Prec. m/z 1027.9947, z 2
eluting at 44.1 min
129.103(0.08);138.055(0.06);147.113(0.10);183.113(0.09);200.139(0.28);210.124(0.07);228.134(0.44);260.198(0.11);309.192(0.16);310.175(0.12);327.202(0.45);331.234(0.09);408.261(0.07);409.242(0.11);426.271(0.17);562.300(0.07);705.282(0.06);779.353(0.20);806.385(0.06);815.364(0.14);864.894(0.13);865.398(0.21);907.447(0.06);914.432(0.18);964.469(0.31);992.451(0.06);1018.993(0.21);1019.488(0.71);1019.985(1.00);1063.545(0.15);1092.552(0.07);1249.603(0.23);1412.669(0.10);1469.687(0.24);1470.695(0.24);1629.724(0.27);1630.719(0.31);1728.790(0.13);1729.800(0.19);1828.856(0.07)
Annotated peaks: 147.113 -> y1, 260.198 -> y2, 331.234 -> y3, 562.300 -> y5, 779.353 -> y7, 907.447 -> y8, 964.469 -> y9, 1063.545 -> y10, 1249.603 -> y12, 1412.669 -> y13, 1469.687 -> y14, 1629.724 -> y15, 815.364 -> y15++, 1728.790 -> y16, 864.894 -> y16++, 914.432 -> y17++, 228.134 -> b2, 327.202 -> b3, 426.271 -> b4, 806.385 -> b7, 992.451 -> b9, 129.103 -> y1-H2O, 210.124 -> b2-H2O, 309.192 -> b3-H2O, 310.175 -> b3-NH3, 408.261 -> b4-H2O, 409.242 -> b4-NH3, 200.139 -> a2, 1018.993 -> parent-H2O++, 1019.488 -> parent-NH3++, 865.398 -> y16++ M+1, 1019.985 -> parent-NH3++ M+1, 1470.695 -> y14 M+1, 1630.719 -> y15 M+1, 1729.800 -> y16 M+1
Proposed sequence: QVVVC(+57.02)GYGEVGKGC(+57.02)C(+57.02)AALK
Est. probability: 99%
Other candidates: nothing close
Molecular formula: C86H143N25O27S3
Error: +0.1 ppm
Cleavages seen: 14 of 18
Measured neutral mass: 2053.975 Da

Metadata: Sample origin: Homo sapiens. Recorded for this sample: extract: whole proteome; method: triplex SILAC (light/medium/heavy), basic reversed-phase fractionation, Q Exactive; silac mix: light DMSO, medium lenalidomide 1 uM, heavy lenalidomide 10 uM; fraction: 03. Protease: trypsin. Fragmented by HCD.